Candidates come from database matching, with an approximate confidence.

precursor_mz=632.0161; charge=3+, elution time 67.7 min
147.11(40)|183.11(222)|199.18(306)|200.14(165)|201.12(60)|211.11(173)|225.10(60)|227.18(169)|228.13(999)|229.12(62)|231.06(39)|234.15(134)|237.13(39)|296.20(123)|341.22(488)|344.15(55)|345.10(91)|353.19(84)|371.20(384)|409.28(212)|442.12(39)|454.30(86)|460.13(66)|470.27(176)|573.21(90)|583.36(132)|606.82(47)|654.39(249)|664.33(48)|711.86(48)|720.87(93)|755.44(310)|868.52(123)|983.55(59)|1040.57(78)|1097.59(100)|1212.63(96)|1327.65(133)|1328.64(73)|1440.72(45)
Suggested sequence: LNLILDDGGDLTALVHSK
Probability: 0.99
Elemental formula: C83H140N22O28; Backbone bonds with an ion: 16 of 17; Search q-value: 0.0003; Source protein: Adenosylhomocysteinase (BJF96_g5168, A0A2J8F7L7); Organism: Verticillium dahliae; Measured neutral mass: 1893.026 Da; Order not fixed by the main ion series: L1-N2
What each peak is: {"y_1+": 147.11, "y_2+": 234.15, "y_3+": 371.20, "y_4+": 470.27, "y_5+": 583.36, "y_6+": 654.39, "y_7+": 755.44, "y_8+": 868.52, "y_9+": 983.55, "y_10+": 1040.57, "y_11+": 1097.59, "y_12+": 1212.63, "y_12++": 606.82, "y_13+": 1327.65, "y_13++": 664.33, "y_14+": 1440.72, "y_14++": 720.87, "b_2+": 228.13, "b_3+": 341.22, "b_4+": 454.30, "y_3-H2O+": 353.19, "y_14-H2O++": 711.86, "b_2-NH3+": 211.11, "a_2+": 200.14, "int. LI-CO": 199.18, "int. LD-CO": 201.12, "int. HS": 225.10, "int. LI": 227.18, "int. LD": 229.12, "int. DD": 231.06, "int. VH": 237.13, "int. LDD": 344.15, "int. DDGG": 345.10}

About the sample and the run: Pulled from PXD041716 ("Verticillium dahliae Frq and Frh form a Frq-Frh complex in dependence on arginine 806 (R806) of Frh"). The biological source of the sample is Verticillium dahliae JR2. Sample details: strain: JR2; material: mycelium; medium: simulated xylem medium (liquid); time: 2 days. Digestion enzyme: trypsin. Mass spectrometer: Q Exactive HF. Fragmentation method: HCD.